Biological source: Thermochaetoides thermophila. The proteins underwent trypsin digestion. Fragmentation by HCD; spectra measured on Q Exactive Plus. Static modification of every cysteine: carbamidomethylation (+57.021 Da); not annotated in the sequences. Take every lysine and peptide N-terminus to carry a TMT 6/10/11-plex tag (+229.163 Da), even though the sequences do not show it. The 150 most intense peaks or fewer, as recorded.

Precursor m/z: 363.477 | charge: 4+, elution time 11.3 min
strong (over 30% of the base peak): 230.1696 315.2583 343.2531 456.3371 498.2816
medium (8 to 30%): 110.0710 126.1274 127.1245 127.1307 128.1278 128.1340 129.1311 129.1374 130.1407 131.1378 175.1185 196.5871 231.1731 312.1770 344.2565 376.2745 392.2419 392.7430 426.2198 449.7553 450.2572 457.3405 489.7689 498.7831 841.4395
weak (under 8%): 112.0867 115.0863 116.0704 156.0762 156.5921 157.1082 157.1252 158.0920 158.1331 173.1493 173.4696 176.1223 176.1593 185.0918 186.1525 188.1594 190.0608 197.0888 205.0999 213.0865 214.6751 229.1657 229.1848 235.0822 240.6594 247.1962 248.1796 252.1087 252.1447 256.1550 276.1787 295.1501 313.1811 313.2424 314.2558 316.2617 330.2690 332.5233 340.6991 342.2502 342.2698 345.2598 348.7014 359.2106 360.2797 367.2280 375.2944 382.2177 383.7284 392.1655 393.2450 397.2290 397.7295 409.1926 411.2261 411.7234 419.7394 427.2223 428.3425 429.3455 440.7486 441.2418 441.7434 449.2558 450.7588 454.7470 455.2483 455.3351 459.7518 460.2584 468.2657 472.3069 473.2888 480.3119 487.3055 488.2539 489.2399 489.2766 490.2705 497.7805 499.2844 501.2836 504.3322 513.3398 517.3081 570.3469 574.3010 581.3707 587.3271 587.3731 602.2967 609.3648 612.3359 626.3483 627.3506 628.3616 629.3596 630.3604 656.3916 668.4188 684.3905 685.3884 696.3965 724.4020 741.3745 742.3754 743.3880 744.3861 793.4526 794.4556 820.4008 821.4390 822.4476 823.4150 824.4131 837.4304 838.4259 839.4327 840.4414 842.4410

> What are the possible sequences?
IIPDKNHR
Posterior probability: 99%
Competing matches: none close

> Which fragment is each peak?
* 110.07 = H immonium
* 112.09 = R-17 immonium
* 126.13 = reporter
* 127.12 = reporter
* 127.13 = reporter
* 128.13 = reporter
* 128.13 = reporter
* 129.13 = reporter
* 129.14 = reporter
* 130.14 = reporter
* 131.14 = reporter
* 156.59 = y2^2
* 157.11 = y1-18
* 158.09 = y1-17
* 175.12 = y1
* 176.12 = y1 isotope
* 185.09 = internal PD-28
* 205.10 = y3-17^2
* 213.09 = internal PD
* 230.17 = whole tag
* 231.17 = whole tag isotope
* 252.11 = internal NH
* 295.15 = y2-17
* 312.18 = y2
* 313.18 = y2 isotope
* 315.26 = a1
* 316.26 = a1 isotope
* 332.52 = y6^3
* 343.25 = b1
* 344.26 = b1 isotope
* 345.26 = b1 2nd isotope
* 383.73 = y4-17^2
* 392.24 = y4^2
* 392.74 = y4^2 isotope
* 393.25 = y4^2 2nd isotope
* 409.19 = y3-17
* 426.22 = y3
* 427.22 = y3 isotope
* 428.34 = a2
* 429.35 = a2 isotope
* 440.75 = y5-18^2
* 441.24 = y5-17^2
* 441.74 = y5-17^2 isotope
* 449.76 = y5^2
* 450.26 = y5^2 isotope
* 450.76 = y5^2 2nd isotope
* 456.34 = b2
* 457.34 = b2 isotope
* 472.31 = internal KN
* 473.29 = internal DK
* 489.28 = y6-18^2
* 489.77 = y6-17^2
* 490.27 = y6-17^2 isotope
* 498.28 = y6^2
* 498.78 = y6^2 isotope
* 499.28 = y6^2 2nd isotope
* 504.33 = b5-18^2
* 513.34 = b5^2
* 570.35 = internal PDK
* 609.36 = internal KNH
* 668.42 = b4
* 684.39 = internal PDKN
* 685.39 = internal PDKN isotope
* 821.44 = internal PDKNH
* 822.45 = internal PDKNH isotope

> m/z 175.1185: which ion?
Identity of m/z 175.1185: y1 - the last residue (R), charge 1+.